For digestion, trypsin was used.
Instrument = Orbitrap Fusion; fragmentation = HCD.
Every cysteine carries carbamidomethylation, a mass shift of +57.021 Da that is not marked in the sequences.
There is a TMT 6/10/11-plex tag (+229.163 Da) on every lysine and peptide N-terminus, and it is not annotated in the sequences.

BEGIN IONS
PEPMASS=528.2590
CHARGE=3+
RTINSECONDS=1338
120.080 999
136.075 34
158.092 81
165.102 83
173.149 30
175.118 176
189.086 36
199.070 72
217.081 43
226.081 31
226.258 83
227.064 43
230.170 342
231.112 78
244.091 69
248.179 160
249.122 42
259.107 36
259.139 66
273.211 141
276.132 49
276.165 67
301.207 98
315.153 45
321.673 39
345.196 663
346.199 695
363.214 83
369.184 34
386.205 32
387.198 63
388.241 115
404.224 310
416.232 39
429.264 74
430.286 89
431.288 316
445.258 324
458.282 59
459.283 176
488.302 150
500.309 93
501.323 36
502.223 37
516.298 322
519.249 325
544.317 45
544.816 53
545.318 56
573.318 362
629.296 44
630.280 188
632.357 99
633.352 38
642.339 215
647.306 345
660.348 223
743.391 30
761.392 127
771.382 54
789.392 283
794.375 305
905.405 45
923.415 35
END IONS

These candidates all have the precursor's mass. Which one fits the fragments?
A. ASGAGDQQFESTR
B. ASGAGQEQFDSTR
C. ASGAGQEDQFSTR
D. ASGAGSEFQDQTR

Select D (ASGAGSEFQDQTR).

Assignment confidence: 0.99
Fragment matches: Imm-F at 120.080, y1-NH3 at 158.092, y1 at 175.118, SE-CO internal at 189.086, SE-H2O internal at 199.070, SE internal at 217.081, cleaved tag at 230.170, QD internal at 244.091, y2-NH3 at 259.139, a1 at 273.211, FQ internal at 276.132, y2 at 276.165, b1 at 301.207, y5-H2O++ at 315.153, y3-NH3 at 387.198, b2 at 388.241, y3 at 404.224, b3 at 445.258, a4 at 488.302, y4-NH3 at 502.223, b4 at 516.298, y4 at 519.249, b5 at 573.318, y5-H2O at 629.296, y5-NH3 at 630.280, a6 at 632.357, b6-H2O at 642.339, y5 at 647.306, b6 at 660.348, a7 at 761.392, b7-H2O at 771.382, b7 at 789.392, y6 at 794.375, y7-H2O at 905.405, y7 at 923.415